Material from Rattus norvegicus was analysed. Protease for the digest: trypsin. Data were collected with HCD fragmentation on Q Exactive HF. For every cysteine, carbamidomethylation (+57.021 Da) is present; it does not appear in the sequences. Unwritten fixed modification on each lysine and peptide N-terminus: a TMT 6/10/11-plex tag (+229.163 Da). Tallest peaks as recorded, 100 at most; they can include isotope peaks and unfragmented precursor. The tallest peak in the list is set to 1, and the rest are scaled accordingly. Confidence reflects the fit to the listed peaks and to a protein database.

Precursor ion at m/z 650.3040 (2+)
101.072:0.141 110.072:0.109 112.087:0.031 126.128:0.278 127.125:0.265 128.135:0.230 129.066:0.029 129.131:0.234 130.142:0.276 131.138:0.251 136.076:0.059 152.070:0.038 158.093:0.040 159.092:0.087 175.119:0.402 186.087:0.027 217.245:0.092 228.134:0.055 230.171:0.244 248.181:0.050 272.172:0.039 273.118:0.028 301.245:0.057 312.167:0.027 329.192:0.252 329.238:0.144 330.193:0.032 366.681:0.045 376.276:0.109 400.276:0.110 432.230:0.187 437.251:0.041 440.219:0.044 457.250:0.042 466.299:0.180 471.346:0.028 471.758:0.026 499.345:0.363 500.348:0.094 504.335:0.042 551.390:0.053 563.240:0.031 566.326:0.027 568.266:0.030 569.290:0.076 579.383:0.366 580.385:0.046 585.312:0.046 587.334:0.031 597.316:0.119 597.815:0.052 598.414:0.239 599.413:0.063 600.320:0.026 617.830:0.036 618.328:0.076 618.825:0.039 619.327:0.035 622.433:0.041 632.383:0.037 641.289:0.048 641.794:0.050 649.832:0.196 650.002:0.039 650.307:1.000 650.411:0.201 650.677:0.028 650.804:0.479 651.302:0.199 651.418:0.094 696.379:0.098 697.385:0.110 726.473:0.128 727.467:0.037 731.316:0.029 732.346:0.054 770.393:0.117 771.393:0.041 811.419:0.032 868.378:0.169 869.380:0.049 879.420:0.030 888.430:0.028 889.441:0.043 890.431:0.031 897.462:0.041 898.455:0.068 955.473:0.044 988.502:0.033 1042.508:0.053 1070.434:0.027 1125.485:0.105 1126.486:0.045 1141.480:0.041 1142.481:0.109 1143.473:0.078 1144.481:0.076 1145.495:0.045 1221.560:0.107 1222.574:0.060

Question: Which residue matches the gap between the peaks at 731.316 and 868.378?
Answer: Subtraction gives 137.062, which matches the residue mass of histidine (H) (137.059).

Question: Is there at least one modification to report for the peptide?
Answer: The answer is no.

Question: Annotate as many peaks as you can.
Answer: 175.119 = y1 | 731.316 = y5 | 868.378 = y6 | 432.230 = b2 | 569.290 = b3 | 732.346 = b4 | 366.681 = b4++ | 879.420 = b5 | 440.219 = b5++ | 1125.485 = b7 | 563.240 = b7++ | 158.093 = y1-NH3 | 273.118 = y2-NH3 | 641.289 = prec-H2O++ | 641.794 = prec-NH3++ | 650.307 = prec++ | 110.072 = Imm-H | 112.087 = Imm-R-NH3 | 136.076 = Imm-Y | 230.171 = cleaved tag | 126.128 = reporter | 127.125 = reporter | 128.135 = reporter | 129.131 = reporter | 130.142 = reporter | 131.138 = reporter | 650.804 = prec++ isotope | 651.302 = prec++ 2nd isotope | 869.380 = y6 isotope | 1126.486 = b7 isotope

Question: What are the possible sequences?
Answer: SDHYFMDR, 99%

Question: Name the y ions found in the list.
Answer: y1, y5 and y6.

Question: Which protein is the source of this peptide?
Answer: Leucine-rich PPR motif-containing protein, mitochondrial (Lrpprc, Q5SGE0), residues 295 to 302.

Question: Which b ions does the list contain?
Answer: b2, b3, b4, b5 and b7.

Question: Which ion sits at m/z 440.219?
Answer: That peak, m/z 440.219, is b5++: the first 5 residues (SDHYF), charge 2+.